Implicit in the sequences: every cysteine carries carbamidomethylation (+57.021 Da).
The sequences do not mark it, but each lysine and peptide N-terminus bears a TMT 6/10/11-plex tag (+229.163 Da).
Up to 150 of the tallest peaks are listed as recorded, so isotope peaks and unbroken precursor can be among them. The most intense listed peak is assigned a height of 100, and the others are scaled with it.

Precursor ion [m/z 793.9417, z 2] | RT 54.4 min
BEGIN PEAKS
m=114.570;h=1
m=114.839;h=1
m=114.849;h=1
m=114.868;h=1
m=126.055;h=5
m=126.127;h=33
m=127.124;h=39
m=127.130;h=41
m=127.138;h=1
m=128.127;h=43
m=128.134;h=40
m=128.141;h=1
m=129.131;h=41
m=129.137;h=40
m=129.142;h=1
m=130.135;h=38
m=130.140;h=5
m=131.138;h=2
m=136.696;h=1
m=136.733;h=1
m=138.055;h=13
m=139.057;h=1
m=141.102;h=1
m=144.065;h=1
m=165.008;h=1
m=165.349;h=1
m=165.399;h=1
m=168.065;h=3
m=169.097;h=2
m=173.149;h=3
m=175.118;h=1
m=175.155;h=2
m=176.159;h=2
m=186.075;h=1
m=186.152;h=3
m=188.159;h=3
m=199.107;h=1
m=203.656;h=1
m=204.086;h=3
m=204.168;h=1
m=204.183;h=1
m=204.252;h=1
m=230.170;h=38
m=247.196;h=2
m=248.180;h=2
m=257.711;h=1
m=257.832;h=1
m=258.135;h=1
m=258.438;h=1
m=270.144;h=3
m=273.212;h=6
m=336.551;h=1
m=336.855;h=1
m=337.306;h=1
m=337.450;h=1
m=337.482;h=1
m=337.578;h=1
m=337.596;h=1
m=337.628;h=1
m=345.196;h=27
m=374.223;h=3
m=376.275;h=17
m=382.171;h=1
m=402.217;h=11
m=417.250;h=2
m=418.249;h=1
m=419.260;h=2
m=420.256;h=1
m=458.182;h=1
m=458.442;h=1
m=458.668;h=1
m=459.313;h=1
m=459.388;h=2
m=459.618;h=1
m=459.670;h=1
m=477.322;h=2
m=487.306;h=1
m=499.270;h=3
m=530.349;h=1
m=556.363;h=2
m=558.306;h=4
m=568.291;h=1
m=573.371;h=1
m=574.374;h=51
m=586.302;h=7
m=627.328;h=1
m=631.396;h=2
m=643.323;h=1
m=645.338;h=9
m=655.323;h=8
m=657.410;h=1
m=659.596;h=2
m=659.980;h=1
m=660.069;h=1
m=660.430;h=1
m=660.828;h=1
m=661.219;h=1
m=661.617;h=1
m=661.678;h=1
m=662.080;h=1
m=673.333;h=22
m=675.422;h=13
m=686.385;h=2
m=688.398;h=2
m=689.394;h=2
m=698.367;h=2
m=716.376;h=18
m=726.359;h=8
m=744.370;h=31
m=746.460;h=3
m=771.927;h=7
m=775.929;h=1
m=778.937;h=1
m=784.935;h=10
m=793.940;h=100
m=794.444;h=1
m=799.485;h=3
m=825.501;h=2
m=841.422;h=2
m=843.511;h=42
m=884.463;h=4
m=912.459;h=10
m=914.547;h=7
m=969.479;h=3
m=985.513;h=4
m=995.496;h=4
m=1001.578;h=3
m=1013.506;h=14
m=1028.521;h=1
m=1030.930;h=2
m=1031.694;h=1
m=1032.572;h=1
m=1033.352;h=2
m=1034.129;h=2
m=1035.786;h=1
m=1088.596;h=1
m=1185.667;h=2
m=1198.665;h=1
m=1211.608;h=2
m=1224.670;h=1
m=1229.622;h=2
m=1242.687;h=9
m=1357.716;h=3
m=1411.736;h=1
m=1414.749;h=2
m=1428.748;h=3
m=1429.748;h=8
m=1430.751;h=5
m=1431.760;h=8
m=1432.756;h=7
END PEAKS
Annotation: 376.275: y1, 477.322: y2, 574.374: y3, 675.422: y4, 746.460: y5, 843.511: y6, 914.547: y7, 1001.578: y8, 1185.667: y10, 1242.687: y11, 345.196: b1, 402.217: b2, 499.270: b3, 586.302: b4, 673.333: b5, 744.370: b6, 841.422: b7, 912.459: b8, 1013.506: b9, 1211.608: b11, 459.313: y2-H2O, 556.363: y3-H2O, 657.410: y4-H2O, 825.501: y6-H2O, 1224.670: y11-H2O, 568.291: b4-H2O, 655.323: b5-H2O, 726.359: b6-H2O, 995.496: b9-H2O, 374.223: a2, 558.306: a4, 645.338: a5, 716.376: a6, 884.463: a8, 985.513: a9, 784.935: prec-H2O++, 793.940: prec++, 141.102: AP-CO internal, 169.097: AP internal, 199.107: TP internal, 270.144: PAT internal, 230.170: tag ion, 126.127: reporter ion, 127.124: reporter ion, 127.130: reporter ion, 127.138: reporter ion, 128.127: reporter ion, 128.134: reporter ion, 128.141: reporter ion, 129.131: reporter ion, 129.137: reporter ion, 129.142: reporter ion, 130.135: reporter ion, 130.140: reporter ion, 131.138: reporter ion, 794.444: prec++ M+1
ID: DGPSSAPATPTK (99%)
Monoisotopic mass: 1585.8717 Da
Mass error: -1.8 ppm
Bonds covered: 11 of 11
Protein match: Deubiquitinating protein VCPIP1 (Vcpip1, Q8CDG3)
Location: 752-763
Species: Mus musculus
Precursor neutral mass: 1585.869 Da

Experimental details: Taxon: Mus musculus. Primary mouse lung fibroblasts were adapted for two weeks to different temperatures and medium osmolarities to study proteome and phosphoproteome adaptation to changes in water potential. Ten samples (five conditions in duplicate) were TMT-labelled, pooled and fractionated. Sample conditions: material: primary lung fibroblasts; tmt channels: control, hypoosmotic, hyperosmotic, low temperature, high temperature (duplicates) mixed in one run. The protease here was trypsin. Fragmentation by HCD; spectra measured on Q Exactive.